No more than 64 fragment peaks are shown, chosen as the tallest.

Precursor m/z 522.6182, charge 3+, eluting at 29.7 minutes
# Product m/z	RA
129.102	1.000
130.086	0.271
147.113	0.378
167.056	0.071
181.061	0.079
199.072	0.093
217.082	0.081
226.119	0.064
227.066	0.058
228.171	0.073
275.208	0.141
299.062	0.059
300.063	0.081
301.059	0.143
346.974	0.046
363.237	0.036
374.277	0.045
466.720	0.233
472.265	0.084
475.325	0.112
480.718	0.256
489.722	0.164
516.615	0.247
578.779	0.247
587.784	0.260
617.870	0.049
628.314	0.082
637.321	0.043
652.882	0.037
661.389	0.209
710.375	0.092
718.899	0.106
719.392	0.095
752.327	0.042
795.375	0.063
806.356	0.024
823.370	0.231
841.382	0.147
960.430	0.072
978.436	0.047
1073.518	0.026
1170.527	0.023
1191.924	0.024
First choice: EDSQRPGAHLTVKK
Certainty: 99%
Formula: C66H112N22O22 | Measured neutral mass: 1564.833 Da | Order not shown by the fragments: Q4-A8
Marked peaks: y1 (147.113), y2 (275.208), y3 (374.277), y4 (475.325), y6(2+) (363.237), y11(2+) (617.870), y12(2+) (661.389), y13(2+) (718.899), b8 (841.382), b9 (978.436), b9(2+) (489.722), b13(2+) (710.375), y1-H2O (129.102), y1-NH3 (130.086), y12-NH3(2+) (652.882), b2-H2O (227.066), b7-H2O (752.327), b8-H2O (823.370), b9-H2O (960.430), b9-H2O(2+) (480.718), b10-H2O (1073.518), b11-H2O(2+) (587.784), b12-H2O(2+) (637.321), a2 (217.082), p-H2O(3+) (516.615), PGA internal (226.119), VK internal (228.171)

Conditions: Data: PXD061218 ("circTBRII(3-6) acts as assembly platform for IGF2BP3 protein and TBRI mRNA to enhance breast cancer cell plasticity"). This one is from Homo sapiens. Proteolysis was carried out with trypsin. Tandem mass spectra were obtained on Orbitrap Exploris 480 by means of HCD fragmentation.